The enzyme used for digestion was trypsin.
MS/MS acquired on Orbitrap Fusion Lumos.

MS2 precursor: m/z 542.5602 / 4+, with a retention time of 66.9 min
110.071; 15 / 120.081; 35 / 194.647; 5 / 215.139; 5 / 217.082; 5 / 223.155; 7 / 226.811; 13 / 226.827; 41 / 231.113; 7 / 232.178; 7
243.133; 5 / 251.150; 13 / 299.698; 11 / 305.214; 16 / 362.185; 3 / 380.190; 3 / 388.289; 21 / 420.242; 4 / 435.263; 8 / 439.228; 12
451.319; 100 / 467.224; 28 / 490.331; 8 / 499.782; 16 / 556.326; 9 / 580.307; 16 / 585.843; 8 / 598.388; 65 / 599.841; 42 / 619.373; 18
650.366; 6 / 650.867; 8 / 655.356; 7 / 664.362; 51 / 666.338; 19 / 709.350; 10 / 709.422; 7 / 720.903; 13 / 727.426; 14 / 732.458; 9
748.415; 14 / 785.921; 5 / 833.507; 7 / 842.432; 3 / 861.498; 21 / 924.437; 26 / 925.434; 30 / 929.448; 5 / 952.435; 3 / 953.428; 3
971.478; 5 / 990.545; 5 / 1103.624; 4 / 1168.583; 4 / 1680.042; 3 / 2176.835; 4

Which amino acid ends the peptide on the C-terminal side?
Lysine [K].

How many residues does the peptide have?
It contains 13 residues.

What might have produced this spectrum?
DTLHLEGK[TMTpro]ELEFK[TMTpro], 0.99

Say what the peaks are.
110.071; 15 imm H / 120.081; 35 imm F / 194.647; 5 none / 215.139; 5 int(TL) / 217.082; 5 b2 / 223.155; 7 int(LH-CO) / 226.811; 13 none / 226.827; 41 none / 231.113; 7 none / 232.178; 7 none
243.133; 5 int(LE) / 251.150; 13 int(LH) / 299.698; 11 y2²⁺ / 305.214; 16 cleaved tag / 362.185; 3 int(HLE-H2O) / 380.190; 3 int(HLE) / 388.289; 21 none / 420.242; 4 none / 435.263; 8 none / 439.228; 12 a4
451.319; 100 y1 / 467.224; 28 b4 / 490.331; 8 int(GK[TMTpro]) / 499.782; 16 none / 556.326; 9 none / 580.307; 16 b5 / 585.843; 8 none / 598.388; 65 y2 / 599.841; 42 b8²⁺ / 619.373; 18 int(EGK[TMTpro])
650.366; 6 none / 650.867; 8 none / 655.356; 7 b9-H2O²⁺ / 664.362; 51 b9²⁺ / 666.338; 19 none / 709.350; 10 b6 / 709.422; 7 y3-H2O / 720.903; 13 b10²⁺ / 727.426; 14 y3 / 732.458; 9 int(LEGK[TMTpro])
748.415; 14 int(EGK[TMTpro]E) / 785.921; 5 none / 833.507; 7 none / 842.432; 3 none / 861.498; 21 none / 924.437; 26 none / 925.434; 30 none / 929.448; 5 none / 952.435; 3 none / 953.428; 3 none
971.478; 5 none / 990.545; 5 none / 1103.624; 4 none / 1168.583; 4 none / 1680.042; 3 none / 2176.835; 4 none

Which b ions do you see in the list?
b2, b4, b5, b6, b8, b9 and b10.